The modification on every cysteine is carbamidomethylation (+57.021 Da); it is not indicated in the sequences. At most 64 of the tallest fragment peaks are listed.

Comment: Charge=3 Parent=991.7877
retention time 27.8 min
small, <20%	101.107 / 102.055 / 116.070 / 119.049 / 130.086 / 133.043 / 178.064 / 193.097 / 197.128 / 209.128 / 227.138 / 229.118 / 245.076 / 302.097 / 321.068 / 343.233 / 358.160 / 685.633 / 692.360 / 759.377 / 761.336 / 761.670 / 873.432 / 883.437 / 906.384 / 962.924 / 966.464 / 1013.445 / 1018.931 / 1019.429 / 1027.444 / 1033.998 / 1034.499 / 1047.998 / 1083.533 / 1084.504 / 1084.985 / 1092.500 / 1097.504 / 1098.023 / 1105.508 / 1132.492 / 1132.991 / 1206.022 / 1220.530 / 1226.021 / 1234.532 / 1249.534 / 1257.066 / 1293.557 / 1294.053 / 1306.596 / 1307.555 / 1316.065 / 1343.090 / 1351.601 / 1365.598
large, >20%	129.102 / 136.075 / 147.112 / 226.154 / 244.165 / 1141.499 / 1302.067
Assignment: CCTDSLAERRPCFSALELDEGYVPK - 99%
Modified residues: only the fixed ones
Formula: C125H197N35O43S3
Bond coverage: 12 of 24
Protein: Albumin (ALB, P35747)
Location: 499-523
Species: Equus caballus
Observed mass: 2972.341 Da
Residues the ladder does not order: T3-A7, E8-R10, P11-A15, L18-D19
Fragment ions: 101.107 imm. K | 102.055 imm. E | 129.102 y1-H2O | 130.086 y1-NH3 | 133.043 a1 | 136.075 imm. Y | 147.112 y1 | 197.128 internal VP | 226.154 y2-H2O | 227.138 y2-NH3 | 229.118 internal LD | 244.165 y2 | 245.076 internal DE | 302.097 internal DEG | 321.068 b2 | 343.233 y3 | 358.160 internal ELD | 692.360 y6 | 906.384 b15 2+ | 962.924 b16 2+ | 1018.931 b17-NH3 2+ | 1019.429 b17-NH3 2+ isotope | 1027.444 b17 2+ | 1083.533 y18 2+ | 1132.492 b19-H2O 2+ | 1132.991 b19-NH3 2+ | 1141.499 b19 2+ | 1206.022 b20 2+ | 1226.021 b21-NH3 2+ | 1234.532 b21 2+ | 1249.534 b10 | 1307.555 b22-NH3 2+ | 1316.065 b22 2+ | 1365.598 b23 2+

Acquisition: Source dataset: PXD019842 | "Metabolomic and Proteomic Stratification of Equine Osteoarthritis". This sample is of Equus caballus origin. The sample: material: synovial fluid; extract: ProteoMiner depleted. Cleavage enzyme: trypsin. Instrument | Q Exactive.